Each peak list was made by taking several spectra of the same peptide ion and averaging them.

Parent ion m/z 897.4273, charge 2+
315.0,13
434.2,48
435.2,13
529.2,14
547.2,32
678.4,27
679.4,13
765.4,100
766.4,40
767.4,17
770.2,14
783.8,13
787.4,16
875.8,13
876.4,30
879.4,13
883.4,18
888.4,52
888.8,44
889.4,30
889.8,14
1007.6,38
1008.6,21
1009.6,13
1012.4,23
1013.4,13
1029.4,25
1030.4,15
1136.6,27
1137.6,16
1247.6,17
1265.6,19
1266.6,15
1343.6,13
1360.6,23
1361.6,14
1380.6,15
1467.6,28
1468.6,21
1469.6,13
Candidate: LNVSDEELESMLTEGK
How sure: 99%
Alternatives: none close
Mods: none | Elemental formula: C74H124N18O31S | Calculated monoisotopic mass: 1792.8401 Da | Stretches of unproven order: L1-N2, L8-E9, T13-K16
Marked peaks: 765.4 = y7; 888.4 = p-H2O++; 434.2 = y4; 766.4 = y7 iso1; 1007.6 = y9; 547.2 = y5; 876.4 = y8-H2O; 1467.6 = y13; 1136.6 = y10; 678.4 = y6; 1029.4 = b9; 1012.4 = b9-NH3; 1360.6 = b12; 1008.6 = y9 iso1; 1468.6 = y13 iso1; 1265.6 = y11; 883.4 = b8-NH3; 1247.6 = b11; 1137.6 = y10 iso1; 787.4 = b7; 1266.6 = y11 iso1; 1380.6 = y12; 1030.4 = b9 iso1; 1361.6 = b12 iso1; 529.2 = b5; 770.2 = b7-NH3; 783.8 = y14++; 1343.6 = b12-NH3; 1013.4 = b9-NH3 iso1; 679.4 = y6 iso1; 435.2 = y4 iso1

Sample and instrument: The sample material stems from Danio rerio. Fragmentation mode: CID. Fragment masses are of low resolution, good to about 0.5 m/z.